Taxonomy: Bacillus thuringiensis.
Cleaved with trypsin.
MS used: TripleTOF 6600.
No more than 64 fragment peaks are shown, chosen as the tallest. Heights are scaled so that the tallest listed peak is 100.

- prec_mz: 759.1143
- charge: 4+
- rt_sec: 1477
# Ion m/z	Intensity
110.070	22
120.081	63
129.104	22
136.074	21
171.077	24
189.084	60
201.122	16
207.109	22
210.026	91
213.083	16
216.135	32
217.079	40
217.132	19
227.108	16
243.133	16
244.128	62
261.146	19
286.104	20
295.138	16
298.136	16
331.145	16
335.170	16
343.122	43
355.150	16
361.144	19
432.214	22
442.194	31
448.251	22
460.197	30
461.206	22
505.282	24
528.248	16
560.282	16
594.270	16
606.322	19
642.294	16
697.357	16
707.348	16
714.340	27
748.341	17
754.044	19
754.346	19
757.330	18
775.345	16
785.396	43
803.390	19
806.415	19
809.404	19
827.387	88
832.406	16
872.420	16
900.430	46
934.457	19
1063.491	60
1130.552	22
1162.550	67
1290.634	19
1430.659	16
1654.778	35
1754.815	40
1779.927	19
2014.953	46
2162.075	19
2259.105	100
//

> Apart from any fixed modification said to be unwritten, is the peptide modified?
The answer is no.

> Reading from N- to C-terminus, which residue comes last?
The residue is lysine (K).

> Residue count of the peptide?
Its length is 27 residues.

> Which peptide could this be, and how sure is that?
SESGVISDPFFLTPEHQVYDAEHLMGK
Reliability: near certain

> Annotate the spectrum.
110.070 [Imm-H], 120.081 [Imm-F], 136.074 [Imm-Y], 189.084 [a2], 201.122 [internal IS], 217.079 [b2], 244.128 [internal SGV], 286.104 [b3-18], 335.170 [y3], 343.122 [b4-18], 442.194 [b5-18], 448.251 [y4], 460.197 [b5], 505.282 [internal PFFL], 714.340 [y12^2+], 754.346 [internal PEHQVY], 757.330 [b8-18], 775.345 [b8], 785.396 [y7], 827.387 [y14^2+], 872.420 [b16^2+], 900.430 [y8], 934.457 [y16^2+], 1063.491 [y9], 1162.550 [y10], 1290.634 [y11], 1754.815 [y15], 2014.953 [y17], 2162.075 [y18], 2259.105 [y19]